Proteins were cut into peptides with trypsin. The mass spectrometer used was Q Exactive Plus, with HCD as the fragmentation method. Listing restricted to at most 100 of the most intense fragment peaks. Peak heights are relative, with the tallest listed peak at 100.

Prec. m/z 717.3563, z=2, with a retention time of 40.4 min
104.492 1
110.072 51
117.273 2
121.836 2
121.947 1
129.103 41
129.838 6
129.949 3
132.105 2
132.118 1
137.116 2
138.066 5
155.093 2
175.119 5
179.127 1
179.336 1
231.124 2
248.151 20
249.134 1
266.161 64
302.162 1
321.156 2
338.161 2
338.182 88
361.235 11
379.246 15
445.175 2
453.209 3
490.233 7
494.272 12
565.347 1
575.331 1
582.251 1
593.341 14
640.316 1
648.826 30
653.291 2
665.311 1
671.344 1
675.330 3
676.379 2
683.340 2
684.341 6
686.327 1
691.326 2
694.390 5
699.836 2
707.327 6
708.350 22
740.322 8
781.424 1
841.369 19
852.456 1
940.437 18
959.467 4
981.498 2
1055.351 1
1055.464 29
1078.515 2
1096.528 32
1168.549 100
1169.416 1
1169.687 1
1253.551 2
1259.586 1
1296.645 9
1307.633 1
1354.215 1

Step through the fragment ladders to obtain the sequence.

In neutral form, the 2+ precursor at m/z 717.3563 has a mass of 1432.698 Da.

y series | from C-terminus | start H2O + H+ (19.018):
y1 175.119: +156.101 = R
y2 338.182: +163.063 = Y
y3 453.209: +115.027 = D
y4 582.251: +129.042 = E
y5 653.291: +71.040 = A
y6 740.322: +87.031 = S
y7 841.369: +101.047 = T
y8 940.437: +99.068 = V
y9 1055.464: +115.027 = D
y10 1168.549: +113.085 = L/I
y11 1296.645: +128.096 = K
Delta mass, final y ion to intact peptide (MH+): 137.06 = H

Starting from a proton (1.007), the b series reads from the N-terminus:
b2 266.161: +265.154 = possibly H + K
b3 379.246: +113.085 = L/I
b4 494.272: +115.026 = D
b5 593.341: +99.069 = V
b6 694.390: +101.049 = T
b7 781.424: +87.034 = S
b8 852.456: +71.032 = A
b9 981.498: +129.042 = E
b10 1096.528: +115.030 = D
b11 1259.586: +163.058 = Y
Last b ion to MH+ minus water: 156.11 = R

It matches HKLDVTSAEDYR, which is 1432.695 Da by calculation. Telling L from I takes more than these masses.

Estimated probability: 99%
What each peak is: 1168.549 [y10], 338.182 [y2], 266.161 [b2], 110.072 [imm. H], 1096.528 [b10], 648.826 [y11^2], 1055.464 [y9], 708.350 [p-H2O^2], 248.151 [b2-H2O], 841.369 [y7], 940.437 [y8], 379.246 [b3], 593.341 [b5], 494.272 [b4], 361.235 [b3-H2O], 1296.645 [y11], 740.322 [y6], 175.119 [y1], 694.390 [b6], 453.209 [y3], 653.291 [y5], 1078.515 [b10-H2O], 981.498 [b9], 676.379 [b6-H2O], 321.156 [y2-NH3], 781.424 [b7], 852.456 [b8], 249.134 [b2-NH3], 640.316 [y11-NH3^2], 565.347 [a5], 582.251 [y4], 1259.586 [b11], 575.331 [b5-H2O]